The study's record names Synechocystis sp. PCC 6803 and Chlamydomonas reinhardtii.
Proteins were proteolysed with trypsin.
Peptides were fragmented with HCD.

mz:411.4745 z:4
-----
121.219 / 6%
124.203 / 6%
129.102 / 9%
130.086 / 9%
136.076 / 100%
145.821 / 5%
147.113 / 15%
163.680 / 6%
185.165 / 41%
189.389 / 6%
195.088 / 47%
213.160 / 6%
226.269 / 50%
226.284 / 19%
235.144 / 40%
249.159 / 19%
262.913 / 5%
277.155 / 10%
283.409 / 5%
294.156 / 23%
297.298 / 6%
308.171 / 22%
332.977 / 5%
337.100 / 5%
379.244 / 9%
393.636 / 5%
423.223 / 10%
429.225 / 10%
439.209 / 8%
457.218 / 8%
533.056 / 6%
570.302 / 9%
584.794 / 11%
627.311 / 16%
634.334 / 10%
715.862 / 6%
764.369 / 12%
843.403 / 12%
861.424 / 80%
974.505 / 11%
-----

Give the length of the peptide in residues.
14 residues long.

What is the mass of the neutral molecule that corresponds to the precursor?
Mass (neutral) 1641.869 Da, computed as (m/z − 1.00728) × 4.

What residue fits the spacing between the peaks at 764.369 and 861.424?
The separation is 97.055, consistent with proline (P) at residue mass 97.053.

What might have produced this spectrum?
VIYVGHIPHGFFEK (high)

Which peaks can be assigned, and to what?
136.08  imm Y
861.42  y7
195.09  internal-GH
185.17  a2
294.16  internal-VGH
308.17  internal-GHI
249.16  internal-IY-28
627.31  y5
147.11  y1
764.37  y6
843.40  y7-18
584.79  y10(2+)
974.51  y8
277.16  internal-IY
634.33  y11(2+)
423.22  y3
129.10  y1-18
130.09  y1-17
439.21  internal-PHGF
457.22  internal-YVGH
715.86  y12(2+)
213.16  b2

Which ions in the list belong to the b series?
b2.

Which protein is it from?
Uncharacterized protein (CHLRE_08g368500v5, A8J450, Chlamydomonas reinhardtii), residues 25 to 38.